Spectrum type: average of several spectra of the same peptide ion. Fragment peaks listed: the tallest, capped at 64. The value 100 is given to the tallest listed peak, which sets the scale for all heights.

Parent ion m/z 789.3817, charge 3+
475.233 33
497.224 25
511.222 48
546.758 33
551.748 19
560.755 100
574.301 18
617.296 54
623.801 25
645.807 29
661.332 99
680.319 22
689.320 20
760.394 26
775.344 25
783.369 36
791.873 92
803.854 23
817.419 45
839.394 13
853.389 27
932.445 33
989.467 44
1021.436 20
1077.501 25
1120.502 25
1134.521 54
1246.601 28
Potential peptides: {"ETATAHHC[+57.0215]LVLGSGDGVSVWNR": "secure"}
Modified residues: carbamidomethylation on C8
Calculated monoisotopic mass: 2365.1233 Da
Matched intensity: 77%
Cleavages seen: 11 of 21
Marked peaks:
560.76  b10++
661.33  y5
617.30  b11++
511.22  b9++
817.42  y7
989.47  y9
783.37  prec-H2O+++
932.45  y8
475.23  y3
645.81  b12++
1246.60  y12
853.39  b17++
760.39  y6
1120.50  b10
775.34  b15++
623.80  y12++
803.85  b16++
680.32  b13-H2O++
1021.44  b9
689.32  b13++
551.75  b10-H2O++
574.30  y4

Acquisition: Sample: Zea mays. Which fragmentation method? CID.